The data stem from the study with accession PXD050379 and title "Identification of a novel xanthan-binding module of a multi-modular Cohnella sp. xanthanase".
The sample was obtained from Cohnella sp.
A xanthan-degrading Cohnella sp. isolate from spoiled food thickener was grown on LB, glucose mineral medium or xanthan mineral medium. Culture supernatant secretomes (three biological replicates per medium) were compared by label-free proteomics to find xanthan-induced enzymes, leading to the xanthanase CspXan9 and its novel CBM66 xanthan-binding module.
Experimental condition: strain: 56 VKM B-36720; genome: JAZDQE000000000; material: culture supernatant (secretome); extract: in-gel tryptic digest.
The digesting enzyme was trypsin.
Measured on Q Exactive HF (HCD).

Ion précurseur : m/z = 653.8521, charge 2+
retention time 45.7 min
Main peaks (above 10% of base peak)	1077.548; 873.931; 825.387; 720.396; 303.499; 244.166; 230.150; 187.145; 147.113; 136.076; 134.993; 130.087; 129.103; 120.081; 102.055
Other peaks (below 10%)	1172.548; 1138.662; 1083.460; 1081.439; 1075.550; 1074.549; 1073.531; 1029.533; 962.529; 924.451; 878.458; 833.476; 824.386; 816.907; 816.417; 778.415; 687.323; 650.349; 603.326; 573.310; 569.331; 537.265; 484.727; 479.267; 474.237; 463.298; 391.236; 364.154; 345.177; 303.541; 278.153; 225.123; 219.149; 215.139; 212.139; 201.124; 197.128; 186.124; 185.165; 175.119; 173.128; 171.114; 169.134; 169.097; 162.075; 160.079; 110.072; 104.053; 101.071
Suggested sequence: TKDEITEVLMK (prob. 60%); or TKDEITDILMK (prob. 35%)
The fragments do not clearly separate these candidates.
Measured neutral mass: 1305.690 Da
Fragment assignments for the first candidate: 102.055 imm. E, 104.053 imm. M, 129.103 y1-H2O, 130.087 y1-NH3, 147.113 y1, 212.139 b2-H2O, 230.150 b2, 278.153 y2, 345.177 b3, 391.236 y3, 603.326 y10++, 720.396 y6, 833.476 y7, 962.529 y8, 1077.548 y9